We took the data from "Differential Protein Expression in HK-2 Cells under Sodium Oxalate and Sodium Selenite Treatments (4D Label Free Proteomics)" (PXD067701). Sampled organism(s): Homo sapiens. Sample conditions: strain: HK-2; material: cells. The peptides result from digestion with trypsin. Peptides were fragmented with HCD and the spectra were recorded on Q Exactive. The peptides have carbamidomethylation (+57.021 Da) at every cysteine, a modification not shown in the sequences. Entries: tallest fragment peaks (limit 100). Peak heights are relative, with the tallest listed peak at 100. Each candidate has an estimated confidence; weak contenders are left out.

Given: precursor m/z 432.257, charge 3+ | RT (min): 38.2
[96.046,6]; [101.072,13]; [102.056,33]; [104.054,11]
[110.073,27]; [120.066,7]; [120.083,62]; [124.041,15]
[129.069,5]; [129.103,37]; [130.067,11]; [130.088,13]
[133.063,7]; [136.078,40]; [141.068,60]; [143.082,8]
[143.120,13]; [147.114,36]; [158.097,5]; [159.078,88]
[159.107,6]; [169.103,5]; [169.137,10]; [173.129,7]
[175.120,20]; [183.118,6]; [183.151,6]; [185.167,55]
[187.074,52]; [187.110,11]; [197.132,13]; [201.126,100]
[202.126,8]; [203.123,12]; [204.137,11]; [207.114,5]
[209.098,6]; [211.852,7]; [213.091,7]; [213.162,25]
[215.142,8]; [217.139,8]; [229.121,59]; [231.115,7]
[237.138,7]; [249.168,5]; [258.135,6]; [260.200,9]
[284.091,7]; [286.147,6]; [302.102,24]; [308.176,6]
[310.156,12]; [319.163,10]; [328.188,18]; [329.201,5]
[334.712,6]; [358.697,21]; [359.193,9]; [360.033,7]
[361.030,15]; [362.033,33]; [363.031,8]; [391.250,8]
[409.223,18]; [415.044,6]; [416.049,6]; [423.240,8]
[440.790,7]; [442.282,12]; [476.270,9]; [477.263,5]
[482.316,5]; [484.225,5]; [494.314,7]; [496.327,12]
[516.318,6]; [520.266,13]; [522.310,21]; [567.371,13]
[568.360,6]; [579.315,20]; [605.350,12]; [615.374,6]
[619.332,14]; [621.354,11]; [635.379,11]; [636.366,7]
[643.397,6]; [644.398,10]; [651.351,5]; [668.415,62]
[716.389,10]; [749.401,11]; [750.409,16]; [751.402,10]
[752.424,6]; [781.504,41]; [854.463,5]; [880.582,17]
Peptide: GEDIVITAHVLK (99%)
Mods: none
Molecular formula: C58H99N15O18
Bonds covered: 9 of 11
Protein: Acyl-coenzyme A thioesterase 13 (ACOT13, Q9NPJ3)
Taxon: Homo sapiens
Neutral mass: 1293.749 Da
Identified fragments: 102.056 -> E immonium, 110.073 -> H immonium, 129.103 -> y1-H2O, 130.088 -> y1-NH3, 147.114 -> y1, 159.078 -> a2, 187.074 -> b2, 260.200 -> y2, 284.091 -> b3-H2O, 302.102 -> b3, 308.176 -> AHV internal, 310.156 -> TAH internal, 334.712 -> y6 2+, 391.250 -> y7 2+, 409.223 -> TAHV internal, 423.240 -> ITAH internal, 440.790 -> y8 2+, 496.327 -> y4, 567.371 -> y5, 668.415 -> y6, 781.504 -> y7, 880.582 -> y8